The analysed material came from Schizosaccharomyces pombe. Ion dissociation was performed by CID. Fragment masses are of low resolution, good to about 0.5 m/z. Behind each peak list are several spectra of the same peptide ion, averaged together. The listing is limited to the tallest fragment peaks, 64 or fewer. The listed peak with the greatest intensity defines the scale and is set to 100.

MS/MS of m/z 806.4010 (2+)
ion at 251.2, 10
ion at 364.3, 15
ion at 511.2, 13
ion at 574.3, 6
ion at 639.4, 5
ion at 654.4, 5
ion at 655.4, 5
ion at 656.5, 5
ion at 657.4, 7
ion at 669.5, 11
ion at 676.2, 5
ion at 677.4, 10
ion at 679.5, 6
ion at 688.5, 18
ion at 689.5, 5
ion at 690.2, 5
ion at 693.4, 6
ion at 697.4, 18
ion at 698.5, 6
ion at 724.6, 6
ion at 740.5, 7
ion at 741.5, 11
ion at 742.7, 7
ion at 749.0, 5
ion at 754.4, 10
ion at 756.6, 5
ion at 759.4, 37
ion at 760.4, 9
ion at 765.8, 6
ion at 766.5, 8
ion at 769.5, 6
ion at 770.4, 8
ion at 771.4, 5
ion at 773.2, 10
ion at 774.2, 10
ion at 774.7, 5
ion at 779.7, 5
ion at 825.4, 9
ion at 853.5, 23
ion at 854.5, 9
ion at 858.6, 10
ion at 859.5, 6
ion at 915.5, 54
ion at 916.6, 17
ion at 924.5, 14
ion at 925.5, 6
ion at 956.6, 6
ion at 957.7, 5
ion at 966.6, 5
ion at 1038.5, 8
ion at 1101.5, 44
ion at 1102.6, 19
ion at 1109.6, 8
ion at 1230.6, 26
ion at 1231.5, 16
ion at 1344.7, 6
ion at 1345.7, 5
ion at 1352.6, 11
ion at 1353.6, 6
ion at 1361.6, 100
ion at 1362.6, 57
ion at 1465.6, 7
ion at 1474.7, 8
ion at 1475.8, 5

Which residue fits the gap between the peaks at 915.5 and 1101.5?
The match is tryptophan (W): gap 186.0, residue mass 186.1.

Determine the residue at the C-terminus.
Residue: lysine (K).

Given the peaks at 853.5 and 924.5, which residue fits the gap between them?
Delta = 71.0; match: alanine (A) (residue mass 71.0).

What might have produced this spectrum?
#1 HIMEWGVANANELK 0.99

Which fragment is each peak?
- b2, 251.2
- b3-H2O, 364.3
- b4, 511.2
- y5, 574.3
- y6, 688.5
- y6 isotope, 689.5
- b5, 697.4
- b5 isotope, 698.5
- y7-H2O, 741.5
- b6, 754.4
- y7, 759.4
- y7 isotope, 760.4
- a7, 825.4
- b7, 853.5
- b7 isotope, 854.5
- y8, 858.6
- y8 isotope, 859.5
- y9, 915.5
- y9 isotope, 916.6
- b8, 924.5
- b8 isotope, 925.5
- b9, 1038.5
- y10, 1101.5
- y10 isotope, 1102.6
- b10, 1109.6
- y11, 1230.6
- y11 isotope, 1231.5
- y12-NH3, 1344.7
- y12-NH3 isotope, 1345.7
- b12, 1352.6
- b12 isotope, 1353.6
- y12, 1361.6
- y12 isotope, 1362.6
- b13, 1465.6
- y13, 1474.7
- y13 isotope, 1475.8

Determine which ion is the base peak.
For m/z 1361.6, the assignment is y12: the last 12 residues (MEWGVANANELK), charge 1+.